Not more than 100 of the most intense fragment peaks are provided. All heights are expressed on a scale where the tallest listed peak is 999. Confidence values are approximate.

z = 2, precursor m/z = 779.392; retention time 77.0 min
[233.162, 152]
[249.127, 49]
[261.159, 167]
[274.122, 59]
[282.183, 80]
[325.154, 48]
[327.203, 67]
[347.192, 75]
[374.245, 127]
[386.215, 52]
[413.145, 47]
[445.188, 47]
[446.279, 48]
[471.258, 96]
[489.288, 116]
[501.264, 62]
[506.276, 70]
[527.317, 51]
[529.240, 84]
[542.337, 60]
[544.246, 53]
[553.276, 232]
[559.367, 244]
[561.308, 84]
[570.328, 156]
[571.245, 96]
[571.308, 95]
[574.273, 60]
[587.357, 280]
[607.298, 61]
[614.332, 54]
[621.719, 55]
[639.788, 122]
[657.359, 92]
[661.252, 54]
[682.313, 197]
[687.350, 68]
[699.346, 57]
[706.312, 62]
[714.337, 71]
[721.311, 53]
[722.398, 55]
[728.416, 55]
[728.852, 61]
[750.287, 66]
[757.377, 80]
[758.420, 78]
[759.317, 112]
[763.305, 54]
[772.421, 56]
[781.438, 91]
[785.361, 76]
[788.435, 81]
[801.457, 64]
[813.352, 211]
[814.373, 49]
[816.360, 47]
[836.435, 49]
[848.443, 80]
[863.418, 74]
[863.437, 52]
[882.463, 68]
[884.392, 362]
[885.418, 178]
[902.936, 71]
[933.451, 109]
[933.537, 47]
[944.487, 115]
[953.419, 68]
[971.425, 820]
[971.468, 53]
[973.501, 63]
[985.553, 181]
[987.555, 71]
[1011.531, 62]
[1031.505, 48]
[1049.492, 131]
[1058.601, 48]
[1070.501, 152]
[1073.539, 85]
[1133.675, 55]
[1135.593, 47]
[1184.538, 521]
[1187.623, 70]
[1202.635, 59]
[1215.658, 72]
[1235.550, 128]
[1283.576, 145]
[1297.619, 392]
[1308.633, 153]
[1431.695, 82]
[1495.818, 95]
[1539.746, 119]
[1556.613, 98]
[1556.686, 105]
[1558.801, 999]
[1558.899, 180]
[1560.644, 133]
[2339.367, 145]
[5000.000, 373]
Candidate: FIINVSAMEGSFSR (prob. 99%)
PTMs: none
Monoisotopic mass: 1556.7657 Da
Intensity explained: 34%
Backbone bonds with an ion: 8 of 13
Precursor neutral mass: 1556.769 Da
Ions assigned: 233.162 = a2; 261.159 = b2; 327.203 = int. INV; 374.245 = b3; 471.258 = b4-NH3; 553.276 = y5; 570.328 = b5-NH3; 587.357 = b5; 657.359 = b6-NH3; 682.313 = y6; 813.352 = y7; 884.392 = y8; 953.419 = y9-H2O; 971.425 = y9; 1070.501 = y10; 1184.538 = y11; 1297.619 = y12

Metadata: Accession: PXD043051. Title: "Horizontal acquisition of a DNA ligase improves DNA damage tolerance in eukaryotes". The specimen is from Adineta vaga. Sample details: material: whole animal soluble protein extract. Cleaved with trypsin. Acquisition was done on timsTOF Pro.